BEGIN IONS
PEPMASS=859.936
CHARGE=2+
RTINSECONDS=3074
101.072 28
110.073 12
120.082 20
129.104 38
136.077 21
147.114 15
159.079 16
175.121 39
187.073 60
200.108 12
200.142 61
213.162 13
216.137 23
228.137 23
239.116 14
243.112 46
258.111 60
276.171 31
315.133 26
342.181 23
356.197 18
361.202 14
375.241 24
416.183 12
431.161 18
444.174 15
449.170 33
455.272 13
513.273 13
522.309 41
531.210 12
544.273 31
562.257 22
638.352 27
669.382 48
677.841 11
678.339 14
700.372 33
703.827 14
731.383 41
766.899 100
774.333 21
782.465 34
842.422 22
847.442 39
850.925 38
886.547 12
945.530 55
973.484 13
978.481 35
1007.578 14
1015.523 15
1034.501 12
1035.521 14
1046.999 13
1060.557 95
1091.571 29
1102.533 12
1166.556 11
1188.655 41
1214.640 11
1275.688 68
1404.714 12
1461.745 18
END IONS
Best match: GEAGESKDYLFFVTR, probability 99%
PTMs: none
Chemical formula: C78H115N19O25
Theoretical neutral mass: 1717.8312 Da
Matched intensity: 56%
Bond coverage: 13 of 14
Neutral mass: 1717.857 Da
Ion assignments:
120.082	imm F
136.077	imm Y
159.079	a2
175.121	y1
187.073	b2
216.137	internal SK
258.111	b3
276.171	y2
315.133	b4
375.241	y3
416.183	a5
444.174	b5
522.309	y4
531.210	b6
638.352	y10^2
669.382	y5
731.383	y12^2
766.899	y13^2
774.333	b8
782.465	y6
850.925	p-18^2
945.530	y7
1060.557	y8
1188.655	y9
1275.688	y10
1461.745	y12

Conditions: Experimental condition: material: bacterial cells; medium: meat simulation medium; time: exponential growth phase. Proteins were digested with trypsin. Instrument and fragmentation method: Q Exactive HF-X, HCD.